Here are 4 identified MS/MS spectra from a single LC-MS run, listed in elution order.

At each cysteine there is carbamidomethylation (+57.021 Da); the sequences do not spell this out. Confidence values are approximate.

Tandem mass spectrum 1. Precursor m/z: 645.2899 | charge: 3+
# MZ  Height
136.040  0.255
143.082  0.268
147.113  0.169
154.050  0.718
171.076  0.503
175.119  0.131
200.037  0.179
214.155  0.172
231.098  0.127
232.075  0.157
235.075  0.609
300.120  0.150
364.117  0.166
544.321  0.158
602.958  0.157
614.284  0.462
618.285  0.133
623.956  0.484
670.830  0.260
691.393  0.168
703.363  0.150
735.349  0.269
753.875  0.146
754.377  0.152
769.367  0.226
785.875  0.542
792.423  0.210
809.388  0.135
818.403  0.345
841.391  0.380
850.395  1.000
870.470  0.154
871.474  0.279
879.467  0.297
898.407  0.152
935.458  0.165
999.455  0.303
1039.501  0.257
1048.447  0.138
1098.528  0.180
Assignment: SM(ox)ETELEVTEGM(ox)RFDK
How sure: 0.99
Runners-up: none
Molecular formula: C79H128N20O32S2
Annotation:
y1	147.113
y6	769.367
y7	898.407
y8	999.455
y9	1098.528
y10++	614.284
y11++	670.830
y12++	735.349
y13++	785.875
y14++	850.395
b2	235.075
b3	364.117
y8-CH4SO	935.458
y13-CH4SO++	753.875
y14-H2O++	841.391
b2-CH4SO	171.076
b3-CH4SO	300.120
precursor-CH4SO+++	623.956
internal ET	231.098
y13-CH4SO++ iso1	754.377

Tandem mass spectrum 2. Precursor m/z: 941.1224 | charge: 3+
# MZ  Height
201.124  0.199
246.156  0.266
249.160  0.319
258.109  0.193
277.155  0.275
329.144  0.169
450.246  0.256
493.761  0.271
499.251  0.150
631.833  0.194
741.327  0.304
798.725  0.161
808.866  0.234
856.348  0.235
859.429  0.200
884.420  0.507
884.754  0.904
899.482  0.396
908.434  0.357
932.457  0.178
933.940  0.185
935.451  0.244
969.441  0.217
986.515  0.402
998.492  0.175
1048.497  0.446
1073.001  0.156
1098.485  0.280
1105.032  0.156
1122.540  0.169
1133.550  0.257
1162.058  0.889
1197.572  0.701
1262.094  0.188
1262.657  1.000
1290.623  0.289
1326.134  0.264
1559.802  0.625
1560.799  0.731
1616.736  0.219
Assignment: VAAGEAGGITQHIGAYQVEIDHNDEAR
How sure: 0.99
Runners-up: none
Molecular formula: C119H185N37O43
Annotation:
y2	246.156
y6	741.327
y7	856.348
y8	969.441
y9	1098.485
y10	1197.572
y14	1616.736
y14++	808.866
y16++	933.940
y18++	1048.497
y19++	1105.032
y20++	1133.550
y21++	1162.058
y23++	1262.094
y24++	1290.623
y25++	1326.134
y25+++	884.420
b6	499.251
b14	1262.657
b14++	631.833
precursor-NH3+++	935.451
internal AGE	258.109
internal AAGE	329.144
y25+++ iso1	884.754

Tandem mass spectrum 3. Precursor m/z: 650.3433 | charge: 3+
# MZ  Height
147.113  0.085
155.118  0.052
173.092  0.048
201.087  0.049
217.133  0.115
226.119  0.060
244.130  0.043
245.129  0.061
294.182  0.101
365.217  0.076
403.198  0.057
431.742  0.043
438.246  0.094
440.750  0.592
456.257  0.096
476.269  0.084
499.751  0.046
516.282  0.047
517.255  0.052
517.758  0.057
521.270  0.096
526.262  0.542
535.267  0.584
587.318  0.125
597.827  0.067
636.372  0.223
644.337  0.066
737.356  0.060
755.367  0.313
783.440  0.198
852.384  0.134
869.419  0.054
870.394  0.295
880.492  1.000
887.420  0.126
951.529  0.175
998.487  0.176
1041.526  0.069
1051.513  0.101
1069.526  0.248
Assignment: EAVRPSDDKAPFSALAFK
How sure: 0.99
Runners-up: none
Molecular formula: C88H137N23O27
Annotation:
y1	147.113
y2	294.182
y3	365.217
y6	636.372
y7	783.440
y8	880.492
y8++	440.750
y9	951.529
y9++	476.269
y11++	597.827
b2	201.087
b4	456.257
b7	755.367
b8	870.394
b9	998.487
b9++	499.751
b10	1069.526
b10++	535.267
y8-H2O++	431.742
b4-H2O	438.246
b7-H2O	737.356
b8-H2O	852.384
b10-H2O	1051.513
b10-H2O++	526.262
a2	173.092
a10	1041.526
precursor-H2O+++	644.337
internal PF-CO	217.133
internal DK	244.130
internal PF	245.129
internal APFS	403.198
internal PFSAL	516.282
internal PFSALA	587.318

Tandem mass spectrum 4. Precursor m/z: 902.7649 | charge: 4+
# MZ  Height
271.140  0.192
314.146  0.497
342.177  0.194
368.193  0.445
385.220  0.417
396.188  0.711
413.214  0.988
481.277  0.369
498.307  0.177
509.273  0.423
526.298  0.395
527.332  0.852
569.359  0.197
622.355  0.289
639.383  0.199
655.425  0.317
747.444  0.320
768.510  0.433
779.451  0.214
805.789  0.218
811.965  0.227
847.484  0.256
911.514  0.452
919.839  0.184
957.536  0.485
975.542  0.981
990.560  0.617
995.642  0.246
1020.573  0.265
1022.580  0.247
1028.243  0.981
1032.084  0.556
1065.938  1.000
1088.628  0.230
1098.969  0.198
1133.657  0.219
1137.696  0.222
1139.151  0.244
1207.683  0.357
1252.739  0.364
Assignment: AAGNVILVIDEVHTLIGAGAAEGAIDAANILKPALAR
How sure: 0.99
Runners-up: none
Molecular formula: C160H271N45O49
Annotation:
y5	527.332
y6	655.425
y7	768.510
y9	995.642
y11++	569.359
y12	1252.739
y15++	747.444
y16++	811.965
y17++	847.484
y19++	911.514
y21++	975.542
y22++	1032.084
y23++	1088.628
y24++	1139.151
y25++	1207.683
y28+++	919.839
y29+++	957.536
y30+++	990.560
y31+++	1028.243
y32+++	1065.938
y33+++	1098.969
b4	314.146
b5	413.214
b6	526.298
b7	639.383
b5-NH3	396.188
b6-NH3	509.273
b7-NH3	622.355
a5	385.220
a6	498.307
internal GNV	271.140
internal AGNV	342.177

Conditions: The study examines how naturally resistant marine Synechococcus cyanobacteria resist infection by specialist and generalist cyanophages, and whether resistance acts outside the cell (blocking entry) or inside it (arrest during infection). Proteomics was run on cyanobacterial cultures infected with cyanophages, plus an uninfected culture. Protease used: trypsin. Measured on Q Exactive (HCD).